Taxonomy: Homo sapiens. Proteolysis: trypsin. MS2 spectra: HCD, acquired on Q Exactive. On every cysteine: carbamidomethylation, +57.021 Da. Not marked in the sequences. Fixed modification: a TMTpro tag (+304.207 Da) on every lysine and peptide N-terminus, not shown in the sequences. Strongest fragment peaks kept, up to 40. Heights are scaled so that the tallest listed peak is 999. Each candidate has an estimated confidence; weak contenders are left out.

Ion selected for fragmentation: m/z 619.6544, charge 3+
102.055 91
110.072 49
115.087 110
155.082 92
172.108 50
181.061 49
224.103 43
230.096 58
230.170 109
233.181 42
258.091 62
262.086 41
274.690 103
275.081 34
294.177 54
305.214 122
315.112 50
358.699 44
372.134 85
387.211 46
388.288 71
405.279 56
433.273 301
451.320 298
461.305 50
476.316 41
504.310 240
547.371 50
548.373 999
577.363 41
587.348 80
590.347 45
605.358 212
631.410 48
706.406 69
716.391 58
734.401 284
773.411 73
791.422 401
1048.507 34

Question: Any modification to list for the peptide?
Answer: Yes, specifically oxidation on M9.

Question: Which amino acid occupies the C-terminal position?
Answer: Residue: lysine (K).

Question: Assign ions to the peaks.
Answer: y1 +K 451.320; y2 +P 548.373; y2 2+ 274.690; b1 +Q 433.273; b2 +A 504.310; b3 +T 605.358; b4 +E 734.401; b5 +G 791.422; b7 +PC 1048.507; y3-CH4SO 631.410; b3-H2O 587.348; b4-H2O 716.391; b5-H2O 773.411; a1 405.279; a2 476.316; a3 577.363; a4 706.406; internal GP 155.082; internal PC-CO 230.096; internal PC 258.091; internal NM[+15.9949] 262.086; internal CN 275.081; internal GPC 315.112; internal PCN 372.134; Imm-E 102.055; tag ion 305.214

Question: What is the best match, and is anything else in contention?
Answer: QATEGPCNM[+15.9949]PK
Match probability: 99%

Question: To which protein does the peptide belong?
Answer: Enoyl-CoA delta isomerase 2 (ECI2, O75521), residues 71 to 81.